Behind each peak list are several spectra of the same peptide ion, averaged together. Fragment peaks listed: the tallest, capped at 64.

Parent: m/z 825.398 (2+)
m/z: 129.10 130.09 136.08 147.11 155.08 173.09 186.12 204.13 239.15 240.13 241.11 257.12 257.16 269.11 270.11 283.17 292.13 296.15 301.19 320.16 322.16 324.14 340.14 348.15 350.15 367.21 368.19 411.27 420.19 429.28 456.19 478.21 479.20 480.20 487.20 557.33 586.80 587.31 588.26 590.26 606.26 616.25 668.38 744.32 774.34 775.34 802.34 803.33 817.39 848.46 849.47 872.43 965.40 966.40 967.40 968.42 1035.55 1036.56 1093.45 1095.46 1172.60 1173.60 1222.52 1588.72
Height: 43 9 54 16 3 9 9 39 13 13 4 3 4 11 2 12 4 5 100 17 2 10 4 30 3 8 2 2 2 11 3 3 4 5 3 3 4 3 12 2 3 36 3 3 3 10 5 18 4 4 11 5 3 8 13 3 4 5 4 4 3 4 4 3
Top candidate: V(fo)GYMHWYQQKPGK
ID confidence: 99%
Mods: formylation on V1
Matched intensity: 74%
Cleavages seen: 10 of 12
Assignments: 301.19 (y3); 136.08 (imm Y); 129.10 (y1-H2O); 204.13 (y2); 616.25 (b5); 348.15 (b3); 320.16 (a3); 147.11 (y1); 283.17 (y3-H2O); 588.26 (a5); 269.11 (int(MH)); 429.28 (y4); 324.14 (int(HW)); 130.09 (y1-NH3); 186.12 (y2-H2O); 296.15 (int(HW-CO)); 802.34 (b6); 848.46 (y7); 257.16 (int(QK)); 479.20 (b4); 241.11 (int(MH-CO)); 292.13 (int(YQ)); 1093.45 (b8); 487.20 (int(HWY)); 965.40 (b7); 350.15 (int(WY)); 774.34 (a6); 155.08 (int(PG)); 257.12 (int(QQ)); 478.21 (int(WYQ)); 557.33 (y5); 606.26 (int(WYQQ)); 420.19 (int(YQQ)); 270.11 (int(MH) iso1); 411.27 (y4-H2O)

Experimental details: Fragmentation type: HCD.